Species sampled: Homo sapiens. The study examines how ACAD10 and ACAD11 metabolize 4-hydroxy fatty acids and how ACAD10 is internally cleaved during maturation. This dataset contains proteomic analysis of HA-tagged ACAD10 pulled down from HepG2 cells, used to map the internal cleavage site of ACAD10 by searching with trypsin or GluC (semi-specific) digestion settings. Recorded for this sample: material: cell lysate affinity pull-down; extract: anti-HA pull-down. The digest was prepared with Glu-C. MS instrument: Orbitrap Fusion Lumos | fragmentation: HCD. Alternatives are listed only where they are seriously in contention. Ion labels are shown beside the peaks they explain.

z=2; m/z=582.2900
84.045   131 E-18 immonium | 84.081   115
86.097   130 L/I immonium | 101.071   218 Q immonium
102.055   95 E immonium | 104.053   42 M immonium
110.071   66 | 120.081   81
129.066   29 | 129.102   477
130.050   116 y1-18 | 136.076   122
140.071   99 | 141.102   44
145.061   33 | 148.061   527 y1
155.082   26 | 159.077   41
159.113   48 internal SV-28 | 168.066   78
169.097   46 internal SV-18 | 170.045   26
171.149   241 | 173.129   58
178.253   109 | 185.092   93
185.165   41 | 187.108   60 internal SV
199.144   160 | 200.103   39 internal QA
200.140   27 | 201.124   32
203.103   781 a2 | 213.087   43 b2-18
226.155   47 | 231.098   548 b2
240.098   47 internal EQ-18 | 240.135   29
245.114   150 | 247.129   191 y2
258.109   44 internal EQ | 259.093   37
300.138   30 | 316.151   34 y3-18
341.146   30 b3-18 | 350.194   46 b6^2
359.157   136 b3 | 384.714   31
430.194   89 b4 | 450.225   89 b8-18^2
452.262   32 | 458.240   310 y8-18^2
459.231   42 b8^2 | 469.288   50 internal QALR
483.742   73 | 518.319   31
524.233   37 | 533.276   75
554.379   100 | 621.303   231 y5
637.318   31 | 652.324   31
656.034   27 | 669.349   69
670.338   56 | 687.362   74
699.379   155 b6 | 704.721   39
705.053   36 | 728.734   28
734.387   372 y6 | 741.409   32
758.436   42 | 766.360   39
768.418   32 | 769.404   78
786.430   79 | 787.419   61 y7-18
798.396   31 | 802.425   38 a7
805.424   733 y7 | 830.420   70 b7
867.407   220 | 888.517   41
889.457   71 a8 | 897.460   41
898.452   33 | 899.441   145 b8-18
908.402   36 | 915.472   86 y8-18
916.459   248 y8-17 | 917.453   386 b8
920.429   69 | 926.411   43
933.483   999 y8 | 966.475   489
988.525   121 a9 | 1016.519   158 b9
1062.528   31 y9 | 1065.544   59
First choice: TEQALRMSVE (near certain, 99%)
PTMs: none
Calculated monoisotopic mass: 1162.5652 Da
Matched intensity: 64%
Bond coverage: 9 of 9
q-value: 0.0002
Source protein: Keratin, type I cytoskeletal 19 (KRT19, P08727)
Protein positions: 171-180
Taxon: Homo sapiens
Neutral mass: 1162.565 Da
Order taken from the database: none